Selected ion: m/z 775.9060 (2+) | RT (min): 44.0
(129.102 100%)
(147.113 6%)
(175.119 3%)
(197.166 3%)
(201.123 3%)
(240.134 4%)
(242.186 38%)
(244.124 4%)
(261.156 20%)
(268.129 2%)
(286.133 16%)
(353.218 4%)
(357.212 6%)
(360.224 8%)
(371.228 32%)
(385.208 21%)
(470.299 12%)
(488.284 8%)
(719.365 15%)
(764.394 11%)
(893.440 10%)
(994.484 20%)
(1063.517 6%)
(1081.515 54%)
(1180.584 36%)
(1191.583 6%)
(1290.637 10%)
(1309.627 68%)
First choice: IKEVSTEFEQVNK
Conf.: 0.99
Elemental formula: C68H111N17O24
Mass error: -0.9 ppm
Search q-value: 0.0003
Order taken from the database: F8-E9
What each peak is: 129.10 y1-H2O; 147.11 y1; 242.19 b2; 261.16 y2; 353.22 b3-H2O; 357.21 internal KEV; 360.22 y3; 371.23 b3; 385.21 b7-H2O²⁺; 470.30 b4; 488.28 y4; 719.37 y12²⁺; 764.39 y6; 893.44 y7; 994.48 y8; 1081.52 y9; 1180.58 y10; 1191.58 b10; 1309.63 y11

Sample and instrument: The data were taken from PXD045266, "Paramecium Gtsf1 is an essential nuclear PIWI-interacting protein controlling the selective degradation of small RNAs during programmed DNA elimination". Species: Paramecium triaurelia. Sample conditions: strain: 51; material: whole cells; time: about 1.5 h before onset of autogamy; extract: anti-FLAG immunoprecipitation. The proteins had been digested by trypsin. Measurements were performed with LTQ Orbitrap Elite as the instrument.